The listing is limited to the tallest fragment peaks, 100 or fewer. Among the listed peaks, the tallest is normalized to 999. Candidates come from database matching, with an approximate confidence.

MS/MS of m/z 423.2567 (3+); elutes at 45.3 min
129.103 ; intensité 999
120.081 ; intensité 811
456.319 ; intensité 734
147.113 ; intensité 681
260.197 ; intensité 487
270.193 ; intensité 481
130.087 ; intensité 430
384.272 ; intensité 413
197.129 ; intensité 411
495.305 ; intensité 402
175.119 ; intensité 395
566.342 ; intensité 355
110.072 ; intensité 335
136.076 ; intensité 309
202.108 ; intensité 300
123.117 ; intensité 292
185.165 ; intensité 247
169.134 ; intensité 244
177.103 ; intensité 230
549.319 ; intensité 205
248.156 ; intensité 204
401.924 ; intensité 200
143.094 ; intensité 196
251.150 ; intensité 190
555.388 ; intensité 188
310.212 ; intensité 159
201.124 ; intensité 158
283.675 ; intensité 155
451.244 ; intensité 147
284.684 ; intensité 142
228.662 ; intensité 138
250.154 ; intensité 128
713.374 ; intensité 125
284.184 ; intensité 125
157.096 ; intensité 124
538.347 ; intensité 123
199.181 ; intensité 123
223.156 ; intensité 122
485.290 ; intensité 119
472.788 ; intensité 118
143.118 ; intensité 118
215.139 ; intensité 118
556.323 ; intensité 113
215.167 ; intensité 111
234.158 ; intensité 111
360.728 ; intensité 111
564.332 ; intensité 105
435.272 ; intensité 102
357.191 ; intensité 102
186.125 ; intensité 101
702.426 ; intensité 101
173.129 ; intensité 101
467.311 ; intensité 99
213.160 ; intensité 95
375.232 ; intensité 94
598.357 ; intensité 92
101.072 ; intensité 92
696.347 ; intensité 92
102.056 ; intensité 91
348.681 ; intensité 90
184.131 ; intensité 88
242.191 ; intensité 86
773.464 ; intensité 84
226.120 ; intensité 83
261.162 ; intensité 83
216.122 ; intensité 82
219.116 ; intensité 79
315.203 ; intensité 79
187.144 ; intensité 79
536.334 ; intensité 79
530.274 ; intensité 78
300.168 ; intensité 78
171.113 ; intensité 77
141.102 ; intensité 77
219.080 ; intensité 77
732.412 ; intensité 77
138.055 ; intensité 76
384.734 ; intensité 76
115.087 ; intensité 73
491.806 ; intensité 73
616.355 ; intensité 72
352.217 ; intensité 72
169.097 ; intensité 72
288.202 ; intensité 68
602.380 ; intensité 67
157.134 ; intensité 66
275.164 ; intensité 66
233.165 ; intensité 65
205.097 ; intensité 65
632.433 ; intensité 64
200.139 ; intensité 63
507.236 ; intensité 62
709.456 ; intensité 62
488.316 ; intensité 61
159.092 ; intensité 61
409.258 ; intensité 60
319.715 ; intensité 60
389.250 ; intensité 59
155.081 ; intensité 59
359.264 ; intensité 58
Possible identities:
1. RLPQAM(+15.99)VPVLK (confidence 0.99)
Calculated mass: 1266.7482 Da
Share of listed intensity explained: 44%
Cleavages seen: 8 of 10
From protein: ABC1 atypical kinase-like domain-containing protein (Esi_0018_0015, D7FNF4)
Location: 838-848
Observed mass: 1266.748 Da
Order taken from the database: R1-L2, P3-Q4
Interpreted peaks: imm Q = 101.072, y1-H2O = 129.103, y1-NH3 = 130.087, y1 = 147.113, b3-H2O++ = 175.119, y4++ = 228.662, b4++ = 248.156, y2 = 260.197, b2 = 270.193, b5-NH3++ = 275.164, b5++ = 283.675, int. PVL = 310.212, b6-NH3++ = 348.681, b6++ = 357.191, y3 = 359.264, parent-CH4SO+++ = 401.924, y4 = 456.319, a4 = 467.311, b4 = 495.305, a5 = 538.347, b5-NH3 = 549.319, y5 = 555.388, b5 = 566.342, b6-NH3 = 696.347, y6 = 702.426, b6 = 713.374, y7 = 773.464

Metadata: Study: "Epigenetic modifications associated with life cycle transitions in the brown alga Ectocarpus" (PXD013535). Taxonomy: Ectocarpus siliculosus. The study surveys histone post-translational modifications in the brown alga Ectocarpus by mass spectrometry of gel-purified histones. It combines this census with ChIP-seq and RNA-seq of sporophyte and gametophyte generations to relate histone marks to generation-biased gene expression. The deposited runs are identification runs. Sample conditions: strain: Ec32; material: histones from isolated nuclei; extract: acid-extracted histones, SDS-PAGE gel band, protease digest. Digestion protease: trypsin. Data were collected with HCD fragmentation on Q Exactive HF-X.